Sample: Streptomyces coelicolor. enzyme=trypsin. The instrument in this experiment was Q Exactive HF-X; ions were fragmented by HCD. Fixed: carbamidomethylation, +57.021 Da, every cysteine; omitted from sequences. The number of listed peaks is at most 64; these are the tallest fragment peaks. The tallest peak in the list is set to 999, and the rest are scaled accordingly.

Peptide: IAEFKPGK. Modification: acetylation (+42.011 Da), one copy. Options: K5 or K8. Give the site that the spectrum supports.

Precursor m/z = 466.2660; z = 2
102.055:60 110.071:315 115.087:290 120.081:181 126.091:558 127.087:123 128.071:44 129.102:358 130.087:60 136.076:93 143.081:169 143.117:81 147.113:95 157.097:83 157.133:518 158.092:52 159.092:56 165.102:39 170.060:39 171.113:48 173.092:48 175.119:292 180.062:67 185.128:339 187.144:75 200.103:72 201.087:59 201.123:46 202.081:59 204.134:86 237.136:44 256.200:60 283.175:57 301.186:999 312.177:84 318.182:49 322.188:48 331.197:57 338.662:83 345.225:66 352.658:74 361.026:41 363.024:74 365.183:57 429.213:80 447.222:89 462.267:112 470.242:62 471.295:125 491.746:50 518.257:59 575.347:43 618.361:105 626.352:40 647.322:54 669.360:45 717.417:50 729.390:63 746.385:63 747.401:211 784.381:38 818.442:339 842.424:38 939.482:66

K5 bears the modification, and the peptide is IAEFK[Acetyl]PGK. Fits K5, not K8: y1 at 147.113, y2 at 204.134 and y3 at 301.186.

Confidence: 99%
Fragment annotation: 102.055 (immonium E), 120.081 (immonium F), 126.091 (immonium K(ac)-NH3), 129.102 (y1-H2O), 130.087 (y1-NH3), 143.117 (immonium K(ac)), 147.113 (y1), 157.133 (a2), 185.128 (b2), 204.134 (y2), 283.175 (y3-H2O), 301.186 (y3), 429.213 (internal EFK[Acetyl]-H2O), 447.222 (internal EFK[Acetyl]), 471.295 (y4), 518.257 (internal AEFK[Acetyl]), 618.361 (y5), 729.390 (y6-H2O), 747.401 (y6), 818.442 (y7)